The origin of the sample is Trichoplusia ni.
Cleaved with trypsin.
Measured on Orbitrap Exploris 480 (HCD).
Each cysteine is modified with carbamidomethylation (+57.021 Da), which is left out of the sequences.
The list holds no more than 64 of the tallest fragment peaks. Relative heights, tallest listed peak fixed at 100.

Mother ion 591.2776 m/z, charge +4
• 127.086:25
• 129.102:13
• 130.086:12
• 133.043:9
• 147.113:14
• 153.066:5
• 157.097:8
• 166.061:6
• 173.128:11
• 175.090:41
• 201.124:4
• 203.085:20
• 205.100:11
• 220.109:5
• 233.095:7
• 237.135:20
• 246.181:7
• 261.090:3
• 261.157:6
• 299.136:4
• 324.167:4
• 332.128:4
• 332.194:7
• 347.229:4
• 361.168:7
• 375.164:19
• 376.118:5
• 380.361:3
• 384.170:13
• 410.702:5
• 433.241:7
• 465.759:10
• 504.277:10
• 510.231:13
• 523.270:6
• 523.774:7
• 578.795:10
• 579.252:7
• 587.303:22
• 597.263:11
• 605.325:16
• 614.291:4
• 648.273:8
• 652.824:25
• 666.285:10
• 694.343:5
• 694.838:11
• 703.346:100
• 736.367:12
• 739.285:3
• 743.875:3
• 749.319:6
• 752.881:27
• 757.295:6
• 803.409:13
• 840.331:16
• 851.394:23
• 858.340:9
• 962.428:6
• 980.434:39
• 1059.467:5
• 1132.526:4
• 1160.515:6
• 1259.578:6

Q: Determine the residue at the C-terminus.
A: It is lysine (K).

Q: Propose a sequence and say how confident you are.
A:
#1 VHSADSCTVTMQDGRNAGQTVK - 99%

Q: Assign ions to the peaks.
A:
| m/z | ion |
|---|---|
| 129.102 | y(1)-H2O+ |
| 130.086 | y(1)-NH3+ |
| 133.043 | immonium C(cam) |
| 147.113 | y(1)+ |
| 173.128 | int. TV-CO |
| 201.124 | int. TV |
| 205.100 | int. TM-CO |
| 233.095 | int. TM |
| 237.135 | b(2)+ |
| 246.181 | y(2)+ |
| 299.136 | b(6)++ |
| 324.167 | b(3)+ |
| 347.229 | y(3)+ |
| 465.759 | y(9)++ |
| 510.231 | b(5)+ |
| 523.270 | y(10)++ |
| 523.774 | y(10)++ isotope |
| 578.795 | y(11)-NH3++ |
| 579.252 | b(6)-H2O+ |
| 587.303 | y(11)++ |
| 597.263 | b(6)+ |
| 652.824 | y(12)++ |
| 694.343 | y(13)-H2O++ |
| 694.838 | y(13)-NH3++ |
| 703.346 | y(13)++ |
| 739.285 | b(7)-H2O+ |
| 743.875 | y(14)-H2O++ |
| 752.881 | y(14)++ |
| 757.295 | b(7)+ |
| 803.409 | y(15)++ |
| 840.331 | b(8)-H2O+ |
| 858.340 | b(8)+ |